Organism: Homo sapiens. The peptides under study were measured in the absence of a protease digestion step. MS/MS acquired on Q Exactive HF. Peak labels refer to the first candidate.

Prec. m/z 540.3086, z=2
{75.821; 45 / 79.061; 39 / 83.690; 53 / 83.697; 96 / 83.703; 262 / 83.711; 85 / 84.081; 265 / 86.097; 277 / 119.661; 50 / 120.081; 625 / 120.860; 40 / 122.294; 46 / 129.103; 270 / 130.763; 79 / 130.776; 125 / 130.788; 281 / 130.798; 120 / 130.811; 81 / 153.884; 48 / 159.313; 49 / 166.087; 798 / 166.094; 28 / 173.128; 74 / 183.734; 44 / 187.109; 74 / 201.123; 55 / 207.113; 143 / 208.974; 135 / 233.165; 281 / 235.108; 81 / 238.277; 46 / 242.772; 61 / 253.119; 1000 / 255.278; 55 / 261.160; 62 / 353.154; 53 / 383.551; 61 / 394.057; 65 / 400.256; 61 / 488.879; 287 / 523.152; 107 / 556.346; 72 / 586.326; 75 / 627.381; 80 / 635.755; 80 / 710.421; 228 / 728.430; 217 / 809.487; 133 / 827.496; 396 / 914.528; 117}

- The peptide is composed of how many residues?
  The peptide is 10 residues long.

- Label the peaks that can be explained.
  y1 +F 166.087
y2 +S 253.119
b5 556.346
b6 +A 627.381
b7 +T 728.430
b8 +V 827.496
b9 +S 914.528
y2-H2O 235.108
b7-H2O 710.421
b8-H2O 809.487
int TV-CO 173.128
int VS 187.109
int TV 201.123
Imm-K-NH3 84.081
Imm-L/I 86.097
Imm-F 120.081

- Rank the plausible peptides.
  KLKGEATVSF
How sure: 99%

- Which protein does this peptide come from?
  RNA-binding protein FUS (FUS, P35637), residues 332 to 341.

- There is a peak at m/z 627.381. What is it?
  The ion b6 accounts for m/z 627.381: the first 6 residues (KLKGEA), charge 1+.

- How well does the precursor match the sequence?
  Referenced to the computed m/z of 540.3084, the error is +0.4 ppm.

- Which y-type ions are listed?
  y1 and y2.